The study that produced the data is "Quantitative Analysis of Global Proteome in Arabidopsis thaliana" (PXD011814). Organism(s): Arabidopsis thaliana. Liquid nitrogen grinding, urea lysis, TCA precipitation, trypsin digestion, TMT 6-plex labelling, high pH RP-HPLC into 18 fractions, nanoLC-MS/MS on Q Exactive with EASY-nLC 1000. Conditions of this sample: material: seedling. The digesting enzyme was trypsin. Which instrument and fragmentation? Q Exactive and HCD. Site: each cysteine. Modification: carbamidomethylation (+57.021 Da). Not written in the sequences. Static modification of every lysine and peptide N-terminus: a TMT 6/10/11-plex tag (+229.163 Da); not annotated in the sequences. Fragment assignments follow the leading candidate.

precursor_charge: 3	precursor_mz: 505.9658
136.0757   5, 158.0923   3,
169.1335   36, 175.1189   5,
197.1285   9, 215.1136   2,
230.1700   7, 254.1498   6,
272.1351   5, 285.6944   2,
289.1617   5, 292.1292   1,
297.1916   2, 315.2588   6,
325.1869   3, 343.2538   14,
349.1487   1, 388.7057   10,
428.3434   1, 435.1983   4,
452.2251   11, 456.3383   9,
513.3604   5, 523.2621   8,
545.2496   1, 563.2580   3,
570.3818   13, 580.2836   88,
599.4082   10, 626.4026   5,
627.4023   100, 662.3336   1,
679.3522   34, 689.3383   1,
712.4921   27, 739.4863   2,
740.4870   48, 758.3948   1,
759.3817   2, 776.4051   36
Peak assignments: y1+ at 175.1189; y3+ at 289.1617; y4+ at 452.2251; y5+ at 523.2621; y6+ at 580.2836; y7+ at 679.3522; y8+ at 776.4051; y8++ at 388.7057; b1+ at 343.2538; b2+ at 456.3383; b3+ at 513.3604; b4+ at 570.3818; b5+ at 627.4023; b6+ at 740.4870; y1-NH3+ at 158.0923; y2-NH3+ at 215.1136; y3-NH3+ at 272.1351; y4-NH3+ at 435.1983; y6-NH3+ at 563.2580; y8-NH3+ at 759.3817; a1+ at 315.2588; a2+ at 428.3434; a5+ at 599.4082; a6+ at 712.4921; PV-CO internal at 169.1335; PV internal at 197.1285; PVG internal at 254.1498; GAY internal at 292.1292; GGLP internal at 325.1869; GAYG internal at 349.1487; immonium Y at 136.0757; tag ion at 230.1700
Best candidate: IIGGGLPVGAYGGR [very strong, 99%]
Calculated monoisotopic mass: 1514.8772 Da
Intensity explained: 97%
Bond coverage: 12 of 13
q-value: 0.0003
Measured neutral mass: 1514.876 Da